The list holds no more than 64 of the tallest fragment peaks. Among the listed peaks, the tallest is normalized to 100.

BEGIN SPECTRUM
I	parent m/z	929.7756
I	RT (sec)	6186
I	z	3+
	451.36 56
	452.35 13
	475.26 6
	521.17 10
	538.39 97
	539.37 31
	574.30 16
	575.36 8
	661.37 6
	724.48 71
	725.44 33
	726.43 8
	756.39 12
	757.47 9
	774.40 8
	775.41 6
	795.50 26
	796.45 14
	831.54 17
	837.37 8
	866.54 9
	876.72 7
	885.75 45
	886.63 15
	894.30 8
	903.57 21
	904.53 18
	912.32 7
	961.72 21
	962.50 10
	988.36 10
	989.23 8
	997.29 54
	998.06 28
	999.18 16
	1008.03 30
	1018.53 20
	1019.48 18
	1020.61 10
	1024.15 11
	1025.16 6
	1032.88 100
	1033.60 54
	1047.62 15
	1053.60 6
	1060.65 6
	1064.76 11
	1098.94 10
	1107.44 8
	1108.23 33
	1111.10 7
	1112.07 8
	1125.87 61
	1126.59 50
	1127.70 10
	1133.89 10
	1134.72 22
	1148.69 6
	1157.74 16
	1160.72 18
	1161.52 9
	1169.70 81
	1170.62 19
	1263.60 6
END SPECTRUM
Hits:
  DYPVVSIEDPFDQDDWAAWSK(tmtpro), 99%
PTMs: a TMTpro tag on K21
Molecular formula: C122[13C]7H180N26[15N]2O41
Precursor error: +0.5 ppm
Matched intensity: 52%
Bond coverage: 11 of 20
Protein match: Gamma-enolase (ENO2, P09104)
Residues: 286-306
Neutral mass: 2786.305 Da
Peak identities: {"451.36": "y1", "452.35": "y1 M+1", "475.26": "b4", "538.39": "y2", "539.37": "y2 M+1", "574.30": "b5", "661.37": "b6", "724.48": "y3", "725.44": "y3 M+1", "756.39": "b7-H2O", "774.40": "b7", "795.50": "y4", "796.45": "y4 M+1", "866.54": "y5", "885.75": "y12++", "903.57": "b8", "961.72": "b16++", "997.29": "b17++", "1018.53": "b9", "1032.88": "b18++", "1107.44": "y16++", "1125.87": "b19++"}

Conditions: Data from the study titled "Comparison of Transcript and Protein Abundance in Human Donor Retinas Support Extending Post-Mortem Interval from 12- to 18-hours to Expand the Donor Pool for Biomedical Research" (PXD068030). Species sampled: Homo sapiens. The sample: material: retina (macular punch inferior to fovea); mixed in multiplex: post-mortem interval 12 h and 18 h, 7 donors; fraction: high pH fraction 22% acetonitrile. The peptides result from digestion with trypsin. MS2 spectra: CID, acquired on Orbitrap Eclipse. Low-resolution MS/MS; allow 0.5 m/z on fragment masses.